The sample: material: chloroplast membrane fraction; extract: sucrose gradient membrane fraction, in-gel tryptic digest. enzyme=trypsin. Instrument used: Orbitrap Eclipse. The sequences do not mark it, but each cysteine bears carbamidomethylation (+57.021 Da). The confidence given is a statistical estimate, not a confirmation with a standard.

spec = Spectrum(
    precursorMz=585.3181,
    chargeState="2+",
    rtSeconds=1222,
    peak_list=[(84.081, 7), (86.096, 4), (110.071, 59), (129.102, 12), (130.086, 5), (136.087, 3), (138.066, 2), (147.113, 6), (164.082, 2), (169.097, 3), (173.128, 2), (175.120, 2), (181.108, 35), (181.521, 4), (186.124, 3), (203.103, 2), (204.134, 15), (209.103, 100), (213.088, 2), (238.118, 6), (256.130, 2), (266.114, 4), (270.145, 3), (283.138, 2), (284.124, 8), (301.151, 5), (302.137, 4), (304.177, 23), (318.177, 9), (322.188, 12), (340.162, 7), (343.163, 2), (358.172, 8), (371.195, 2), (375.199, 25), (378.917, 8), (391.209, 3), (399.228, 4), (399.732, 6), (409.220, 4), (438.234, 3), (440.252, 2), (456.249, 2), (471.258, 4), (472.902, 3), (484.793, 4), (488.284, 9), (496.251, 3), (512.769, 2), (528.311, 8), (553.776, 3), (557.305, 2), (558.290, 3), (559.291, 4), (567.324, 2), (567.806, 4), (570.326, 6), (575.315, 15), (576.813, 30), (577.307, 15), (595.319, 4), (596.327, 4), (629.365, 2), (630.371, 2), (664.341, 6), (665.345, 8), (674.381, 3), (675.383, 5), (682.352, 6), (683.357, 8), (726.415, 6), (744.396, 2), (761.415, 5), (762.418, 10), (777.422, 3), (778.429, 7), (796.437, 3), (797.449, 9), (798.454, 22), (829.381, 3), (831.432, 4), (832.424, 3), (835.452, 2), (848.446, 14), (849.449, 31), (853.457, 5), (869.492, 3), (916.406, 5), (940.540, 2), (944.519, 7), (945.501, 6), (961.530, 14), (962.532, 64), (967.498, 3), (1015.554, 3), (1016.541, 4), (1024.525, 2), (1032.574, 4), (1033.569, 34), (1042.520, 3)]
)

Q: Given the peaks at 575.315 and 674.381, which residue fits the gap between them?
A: Delta = 99.066; match: valine (V) (residue mass 99.068).

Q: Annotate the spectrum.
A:
147.113: y1+
204.134: y2+
318.177: y3+
375.199: y4+
488.284: y5+
575.315: y6+
674.381: y7+
761.415: y8+
848.446: y9+
961.530: y10+
1032.574: y11+
209.103: b2+
322.188: b3+
409.220: b4+
496.251: b5+
595.319: b6+
682.352: b7+
129.102: y1-H2O+
130.086: y1-NH3+
186.124: y2-H2O+
301.151: y3-NH3+
358.172: y4-NH3+
471.258: y5-NH3+
557.305: y6-H2O+
558.290: y6-NH3+
744.396: y8-NH3+
304.177: b3-H2O+
391.209: b4-H2O+
577.307: b6-H2O+
664.341: b7-H2O+
777.422: b8-H2O+
181.108: a2+
567.324: a6+
84.081: immonium K-NH3
86.096: immonium L/I
110.071: immonium H

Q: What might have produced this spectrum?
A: HALSSVSIGNGK [0.99]

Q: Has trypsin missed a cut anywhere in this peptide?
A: Missed sites: 0.

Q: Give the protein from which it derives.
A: PsbP C-terminal domain-containing protein (KIW84_035609, A0A9D4Y203, Pisum sativum), residues 196 to 207.

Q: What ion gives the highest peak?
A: At m/z 209.103 the ion is b2+, which denotes the first 2 residues (HA), charge 1+.

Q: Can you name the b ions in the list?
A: b2, b3, b4, b5, b6 and b7.